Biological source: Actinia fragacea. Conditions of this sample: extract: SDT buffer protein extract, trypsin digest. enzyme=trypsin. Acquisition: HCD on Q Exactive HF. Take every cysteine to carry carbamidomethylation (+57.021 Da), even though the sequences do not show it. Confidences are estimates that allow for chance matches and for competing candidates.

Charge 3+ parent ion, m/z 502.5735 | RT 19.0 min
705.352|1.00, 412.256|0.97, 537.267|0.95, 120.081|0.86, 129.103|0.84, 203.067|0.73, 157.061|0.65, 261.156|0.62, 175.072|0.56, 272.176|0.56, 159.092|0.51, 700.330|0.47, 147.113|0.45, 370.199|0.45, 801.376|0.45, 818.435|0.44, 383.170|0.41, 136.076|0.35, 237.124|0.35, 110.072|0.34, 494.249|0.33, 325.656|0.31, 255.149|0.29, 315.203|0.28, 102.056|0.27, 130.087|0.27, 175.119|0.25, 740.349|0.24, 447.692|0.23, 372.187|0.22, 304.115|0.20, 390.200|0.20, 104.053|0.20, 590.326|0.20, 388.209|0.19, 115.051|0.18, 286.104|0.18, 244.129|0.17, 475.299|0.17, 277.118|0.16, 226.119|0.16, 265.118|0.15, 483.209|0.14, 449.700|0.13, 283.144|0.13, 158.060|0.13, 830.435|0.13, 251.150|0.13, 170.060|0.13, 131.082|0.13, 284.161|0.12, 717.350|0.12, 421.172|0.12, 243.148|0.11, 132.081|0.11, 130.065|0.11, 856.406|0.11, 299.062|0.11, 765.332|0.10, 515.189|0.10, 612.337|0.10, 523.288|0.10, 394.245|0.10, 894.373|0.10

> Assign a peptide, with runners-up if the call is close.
{"HIHFDDEAEPPAK": "very strong, 99%"}

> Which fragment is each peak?
imm E = 102.06; imm H = 110.07; imm F = 120.08; y1-H2O = 129.10; y1-NH3 = 130.09; y1 = 147.11; b2 = 251.15; y3 = 315.20; b5 2+ = 325.66; b3-H2O = 370.20; b6 2+ = 383.17; b3 = 388.21; y4-H2O = 394.25; y4 = 412.26; b7 2+ = 447.69; b8 2+ = 483.21; internal-HFDD = 515.19; y5-H2O = 523.29; y6 = 612.34; b6 = 765.33; y8 = 856.41; b7 = 894.37

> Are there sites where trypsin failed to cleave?
Zero.

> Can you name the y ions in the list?
y1, y3, y4, y6 and y8.

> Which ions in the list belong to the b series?
b2, b3, b5, b6, b7 and b8.